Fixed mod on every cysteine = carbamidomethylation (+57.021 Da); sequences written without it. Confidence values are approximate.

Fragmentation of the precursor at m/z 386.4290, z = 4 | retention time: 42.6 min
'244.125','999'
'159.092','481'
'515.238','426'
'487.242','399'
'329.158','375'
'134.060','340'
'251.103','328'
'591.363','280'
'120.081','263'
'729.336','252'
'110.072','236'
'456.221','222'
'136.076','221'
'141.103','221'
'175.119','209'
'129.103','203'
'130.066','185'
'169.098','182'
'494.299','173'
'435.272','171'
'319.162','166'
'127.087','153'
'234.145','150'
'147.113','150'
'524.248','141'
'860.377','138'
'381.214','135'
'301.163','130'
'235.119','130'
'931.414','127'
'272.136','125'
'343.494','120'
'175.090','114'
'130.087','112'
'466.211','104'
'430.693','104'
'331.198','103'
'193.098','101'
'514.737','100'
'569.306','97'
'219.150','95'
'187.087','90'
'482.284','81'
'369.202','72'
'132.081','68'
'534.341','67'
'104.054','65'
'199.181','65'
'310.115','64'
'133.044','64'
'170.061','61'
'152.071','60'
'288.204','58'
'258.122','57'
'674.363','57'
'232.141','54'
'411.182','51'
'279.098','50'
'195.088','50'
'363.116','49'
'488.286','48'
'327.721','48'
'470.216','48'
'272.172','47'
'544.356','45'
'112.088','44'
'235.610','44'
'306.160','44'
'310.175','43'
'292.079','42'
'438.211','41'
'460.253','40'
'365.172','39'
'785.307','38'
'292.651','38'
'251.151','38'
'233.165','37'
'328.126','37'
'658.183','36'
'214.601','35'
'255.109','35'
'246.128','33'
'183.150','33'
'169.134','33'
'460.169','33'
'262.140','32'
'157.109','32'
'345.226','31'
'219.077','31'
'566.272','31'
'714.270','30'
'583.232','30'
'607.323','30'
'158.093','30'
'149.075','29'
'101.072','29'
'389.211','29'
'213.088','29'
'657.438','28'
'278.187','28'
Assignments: 147.113: y1; 262.140: y2; 319.162: y3; 456.221: y4; 569.306: y5; 729.336: y6; 365.172: y6++; 860.377: y7; 430.693: y7++; 931.414: y8; 466.211: y8++; 514.737: y9++; 343.494: y9+++; 272.136: b2; 329.158: b3; 515.238: b4; 258.122: b4++; 129.103: y1-H2O; 130.087: y1-NH3; 438.211: y4-H2O; 255.109: b2-NH3; 301.163: a3; 487.242: a4; 141.103: internal PA-CO; 169.098: internal PA; 195.088: internal HG; 251.151: internal IH; 292.079: internal MC; 310.115: internal HGD; 363.116: internal AMC; 411.182: internal CIH; 460.169: internal PAMC; 104.054: imm M; 110.072: imm H; 112.088: imm R-NH3; 133.044: imm C(cam); 159.092: imm W
Sequence: RDGWPAMCIHGDK
Conf.: confident, 99%
Competing matches: n/a
Modified residues: only the fixed ones
Formula: C65H99N21O19S2
Calculated monoisotopic mass: 1541.6868 Da
Share of listed intensity explained: 45%
From protein: Probable ATP-dependent RNA helicase DDX17 (DDX17, Q92841)
Species: Homo sapiens
Residues the ladder does not order: R1-D2

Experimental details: Sample: Homo sapiens. Conditions of this sample: material: bladder tissue; method: LC-MS/MS, Q Exactive HF. Proteolysis: trypsin. MS/MS fragmentation: HCD.